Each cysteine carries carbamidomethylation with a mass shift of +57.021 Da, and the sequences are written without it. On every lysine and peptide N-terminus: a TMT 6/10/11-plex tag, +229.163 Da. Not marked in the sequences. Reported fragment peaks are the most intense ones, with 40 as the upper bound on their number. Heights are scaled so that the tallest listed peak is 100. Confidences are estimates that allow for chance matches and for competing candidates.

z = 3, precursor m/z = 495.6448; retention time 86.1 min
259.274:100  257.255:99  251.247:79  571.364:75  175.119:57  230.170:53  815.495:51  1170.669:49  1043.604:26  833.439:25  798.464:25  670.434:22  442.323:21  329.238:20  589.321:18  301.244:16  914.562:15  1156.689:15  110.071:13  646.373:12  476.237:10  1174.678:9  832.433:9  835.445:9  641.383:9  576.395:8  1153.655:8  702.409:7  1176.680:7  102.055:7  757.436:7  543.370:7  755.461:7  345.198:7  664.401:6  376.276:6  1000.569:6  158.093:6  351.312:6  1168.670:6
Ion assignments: [(102.055, "E immonium"), (158.093, "y1-NH3"), (175.119, "y1"), (230.170, "cleaved tag"), (301.244, "a1"), (329.238, "b1"), (442.323, "b2"), (543.370, "a3"), (571.364, "b3"), (641.383, "int PAKD"), (670.434, "b4"), (798.464, "y5-NH3"), (815.495, "y5"), (914.562, "y6"), (1043.604, "y7"), (1156.689, "y8")]
Top candidate: VIEVPAKDR
Estimated confidence: 99%
Theoretical neutral mass: 1483.9128 Da
Error: -0.2 ppm
Backbone bonds with an ion: 5 of 8
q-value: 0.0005
Protein match: Selenide, water dikinase (MGAL_10B046055, A0A8B6EP28)
Protein's organism: Mytilus galloprovincialis
Stretches of unproven order: P5-D8

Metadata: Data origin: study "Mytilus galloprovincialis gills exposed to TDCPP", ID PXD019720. Organism of origin: Mytilus galloprovincialis. Experimental condition: run type: fraction series; material: gills; mixed conditions: control, solvent control (acetone) and TDCPP 10 µg/L at 7 and 28 days; extract: high pH reversed-phase peptide fraction; fraction: fraction 5. Peptides were generated by digestion with trypsin. Analysis was carried out on LTQ Orbitrap Elite.